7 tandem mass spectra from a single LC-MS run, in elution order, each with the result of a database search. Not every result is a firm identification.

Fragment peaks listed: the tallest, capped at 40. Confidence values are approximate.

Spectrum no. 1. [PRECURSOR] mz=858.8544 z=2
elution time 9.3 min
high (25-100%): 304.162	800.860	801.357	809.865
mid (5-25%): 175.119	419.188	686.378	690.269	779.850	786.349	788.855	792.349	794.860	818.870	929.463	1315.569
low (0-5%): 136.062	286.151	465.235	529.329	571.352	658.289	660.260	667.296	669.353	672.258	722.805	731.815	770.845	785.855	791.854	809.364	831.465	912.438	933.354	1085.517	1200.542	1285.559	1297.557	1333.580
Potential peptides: {"(tmt)-ANRDQDSS(ph)DDER": "70%", "(tmt)-ANRDQDS(ph)SDDER": "25%"}
The fragments leave the site open.
From protein: DDB1- and CUL4-associated factor 8 (DCAF8, Q5TAQ9) | Protein positions: 123-134
Matched peaks under the best match: y1 (175.119), y2-H2O (286.151), y2 (304.162), y3 (419.188), b6²⁺ (465.235), b3 (571.352), b10-H3PO4²⁺ (658.289), b4-NH3 (669.353), b4 (686.378), y6-H3PO4 (690.269), b11-H3PO4²⁺ (722.805), parent-H3PO4²⁺ (809.865), b6-NH3 (912.438), b6 (929.463), y8-H3PO4 (933.354), b8-H3PO4 (1085.517), b9-H3PO4 (1200.542), b10-H3PO4 (1315.569)

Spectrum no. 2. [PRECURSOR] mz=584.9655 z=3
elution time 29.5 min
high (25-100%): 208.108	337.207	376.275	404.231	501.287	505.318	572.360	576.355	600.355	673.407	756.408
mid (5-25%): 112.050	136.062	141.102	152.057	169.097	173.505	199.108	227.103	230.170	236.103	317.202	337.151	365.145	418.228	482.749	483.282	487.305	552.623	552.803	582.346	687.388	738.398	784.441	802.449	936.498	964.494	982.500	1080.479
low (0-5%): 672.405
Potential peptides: {"(tmt)-SPSVSS(ph)PEPAEK(tmt)": "98%"}
Precursor error: -0.1 ppm | From protein: Serine/arginine repetitive matrix protein 2 (SRRM2, Q9UQ35) | Protein positions: 1727-1738
Matched peaks: internal-PA-CO (141.102), internal-PA (169.097), internal-PE-CO (199.108), internal-PE (227.103), cleaved tag (230.170), b1 (317.202), y4²⁺ (337.207), y1 (376.275), y2-H2O (487.305), b3 (501.287), y2 (505.318), a4 (572.360), y3 (576.355), b4-H2O (582.346), b4 (600.355), y4 (673.407), b5 (687.388), b6-H3PO4 (756.408), y5-H2O (784.441), y5 (802.449), b8-H3PO4 (982.500), b8 (1080.479)

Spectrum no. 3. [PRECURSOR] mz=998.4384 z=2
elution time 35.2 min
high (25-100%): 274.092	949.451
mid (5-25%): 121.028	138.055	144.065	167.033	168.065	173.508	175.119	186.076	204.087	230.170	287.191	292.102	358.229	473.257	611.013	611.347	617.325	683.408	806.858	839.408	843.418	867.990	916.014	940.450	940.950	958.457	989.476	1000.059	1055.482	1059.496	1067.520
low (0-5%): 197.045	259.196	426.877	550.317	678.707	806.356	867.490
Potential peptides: {"(tmt)-GPPS(ph)SSDSEPEAELER": "50%", "(tmt)-GPPSS(ph)SDSEPEAELER": "20%", "(tmt)-GPPSSS(ph)DSEPEAELER": "20%"}
The fragments leave the site open.
From protein: Hepatoma-derived growth factor-related protein 2 (HDGFL2, Q7Z4V5) | Protein positions: 392-407
Matched peaks under the best match: y1 (175.119), cleaved tag (230.170), a1 (259.196), b1 (287.191), b4-H3PO4 (550.317), y5 (617.325), y15-H3PO4²⁺ (806.356), b7-H3PO4 (839.408), y7 (843.418), parent-H3PO4²⁺ (949.451), b9-H3PO4 (1055.482), y9 (1059.496)

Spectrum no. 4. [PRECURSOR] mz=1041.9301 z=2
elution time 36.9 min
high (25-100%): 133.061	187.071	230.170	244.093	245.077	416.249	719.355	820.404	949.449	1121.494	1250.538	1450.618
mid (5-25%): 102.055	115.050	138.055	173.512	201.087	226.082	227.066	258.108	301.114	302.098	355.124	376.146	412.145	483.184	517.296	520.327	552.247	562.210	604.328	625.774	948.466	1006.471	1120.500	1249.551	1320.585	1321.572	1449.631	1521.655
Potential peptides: {"(ac)-SGDGAT(ph)EQAAEY(ph)VPEK(tmt)": "45%", "(ac)-S(ph)GDGAT(ph)EQAAEYVPEK(tmt)": "10%"}
The fragments leave the site open.
Matched peaks under the best match: a1 (102.055), b2 (187.071), cleaved tag (230.170), b3 (302.098), b5-H2O (412.145)

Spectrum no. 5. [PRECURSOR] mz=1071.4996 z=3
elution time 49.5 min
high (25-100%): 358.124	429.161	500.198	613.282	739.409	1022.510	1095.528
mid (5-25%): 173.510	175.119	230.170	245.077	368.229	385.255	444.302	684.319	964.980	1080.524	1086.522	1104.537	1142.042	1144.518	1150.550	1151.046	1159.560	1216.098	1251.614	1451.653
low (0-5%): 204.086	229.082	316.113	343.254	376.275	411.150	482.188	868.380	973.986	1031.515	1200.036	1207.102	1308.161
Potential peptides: {"(ac)-ADEAALALQPGGSPSAAGADREAASS(ph)PAGEPLR": "65%", "(ac)-ADEAALALQPGGSPSAAGADREAAS(ph)SPAGEPLR": "15%"}
The fragments leave the site open.
Matched peaks under the best match: y1 (175.119), b2 (229.082), internal-DE (245.077), internal-DEA (316.113), b3 (358.124), y3-NH3 (368.229), y3 (385.255), b4-H2O (411.150), b4 (429.161), b5-H2O (482.188), b5 (500.198), b6 (613.282), b7 (684.319), y7 (739.409), b10 (1022.510), y24-H3PO4²⁺ (1095.528), y24²⁺ (1144.518), y25-H3PO4²⁺ (1159.560), y25-NH3²⁺ (1200.036), y26-H3PO4²⁺ (1216.098), y27-H3PO4²⁺ (1251.614), y28-H3PO4²⁺ (1308.161)

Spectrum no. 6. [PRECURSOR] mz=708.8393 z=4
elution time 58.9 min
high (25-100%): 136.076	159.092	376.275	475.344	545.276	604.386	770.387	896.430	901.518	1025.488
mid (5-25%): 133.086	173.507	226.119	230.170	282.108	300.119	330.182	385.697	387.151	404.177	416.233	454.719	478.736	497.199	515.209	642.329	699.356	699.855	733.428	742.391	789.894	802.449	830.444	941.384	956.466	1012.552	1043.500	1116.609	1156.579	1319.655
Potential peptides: {"(tmt)-ADEPQWSLYPSDSQVS(ph)EEVK(tmt)": "98%"}
Precursor error: -1.0 ppm | From protein: Secretogranin-1 (CHGB, P05060) | Protein positions: 134-153
Matched peaks: Y immonium (136.076), W immonium (159.092), internal-PQ (226.119), cleaved tag (230.170), internal-PSD-H2O (282.108), internal-PSD (300.119), y1 (376.275), internal-PSDS (387.151), b2 (416.233), y2 (475.344), internal-PSDSQ (515.209), b3 (545.276), y3 (604.386), b4 (642.329), y4 (733.428), a5 (742.391), b5 (770.387), y12-H3PO4²⁺ (789.894), y5-H3PO4 (802.449), y6-H3PO4 (901.518), b6 (956.466), b7-H2O (1025.488), b7 (1043.500), y8-H3PO4 (1116.609), b8 (1156.579), b9 (1319.655)

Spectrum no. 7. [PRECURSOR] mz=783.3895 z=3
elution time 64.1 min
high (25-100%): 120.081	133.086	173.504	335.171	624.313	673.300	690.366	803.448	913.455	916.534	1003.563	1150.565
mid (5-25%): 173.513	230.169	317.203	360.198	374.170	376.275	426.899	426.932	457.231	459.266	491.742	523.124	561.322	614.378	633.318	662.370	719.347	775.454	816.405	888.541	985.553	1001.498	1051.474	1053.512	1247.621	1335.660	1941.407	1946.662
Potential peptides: {"(tmt)-SPFEIISPPAS(ph)PPEMVGQR": "99%"}
Precursor error: -0.8 ppm | From protein: Microtubule-associated protein 1A (MAP1A, P78559) | Protein positions: 1791-1809
Matched peaks: F immonium (120.081), cleaved tag (230.169), b1 (317.203), y3 (360.198), internal-PFE (374.170), y8²⁺ (457.231), y4 (459.266), y9-H3PO4²⁺ (491.742), b3 (561.322), y12-H3PO4²⁺ (624.313), a4 (662.370), y12²⁺ (673.300), b4 (690.366), y6 (719.347), a5 (775.454), b5 (803.448), y7 (816.405), a6 (888.541), y8 (913.455), b6 (916.534), b7-H2O (985.553), b7 (1003.563), y10-H3PO4 (1053.512), y11-H3PO4 (1150.565), y12-H3PO4 (1247.621)

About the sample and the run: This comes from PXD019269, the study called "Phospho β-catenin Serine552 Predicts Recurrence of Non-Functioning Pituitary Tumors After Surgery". The sample was sourced from Homo sapiens. Phosphoproteomic comparison of non-functioning pituitary neuroendocrine tumours grouped as non-invasive/non-recurrent, invasive and recurrent, aiming to find phosphorylation markers of recurrence after surgery. Tumour lysates were pooled per subgroup, TMT 4-plex labelled, combined, fractionated into 12 fractions and each fraction run in duplicate. Conditions of this sample: material: pituitary tumour tissue; clinical group: non-functioning pituitary tumour; extract: TiO2 phosphopeptide enrichment; tmt channels: non-invasive/non-recurrent (126), invasive (127, 129), recurrent (130); fraction: bRPLC fraction 9. The digesting enzyme was trypsin. Mass spectrometer LTQ Orbitrap, fragmentation HCD.